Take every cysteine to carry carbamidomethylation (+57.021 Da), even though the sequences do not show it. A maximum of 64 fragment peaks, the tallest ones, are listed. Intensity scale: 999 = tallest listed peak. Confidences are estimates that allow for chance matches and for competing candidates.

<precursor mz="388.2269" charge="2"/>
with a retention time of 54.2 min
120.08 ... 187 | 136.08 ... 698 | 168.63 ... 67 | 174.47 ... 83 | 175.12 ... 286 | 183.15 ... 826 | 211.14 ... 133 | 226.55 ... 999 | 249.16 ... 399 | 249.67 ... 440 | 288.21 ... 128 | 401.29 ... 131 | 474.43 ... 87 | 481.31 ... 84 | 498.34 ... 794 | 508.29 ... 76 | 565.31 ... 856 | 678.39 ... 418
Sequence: PIGYGIR (confidence 0.98)
Elemental formula: C36H58N10O9; Bonds covered: 5 of 6; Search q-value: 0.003; Measured neutral mass: 774.439 Da; Peptide ends: one end was not made by the enzyme
Interpreted peaks: y5 = 565.31; a2 = 183.15; immonium Y = 136.08; y6 = 678.39; y1 = 175.12; b2 = 211.14; y2 = 288.21; y4 = 508.29

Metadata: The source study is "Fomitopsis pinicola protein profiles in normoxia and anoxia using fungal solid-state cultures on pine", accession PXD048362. Origin (species): Fomitopsis pinicola. Proteins were digested with trypsin. Mass spectrometer: Orbitrap Exploris 480.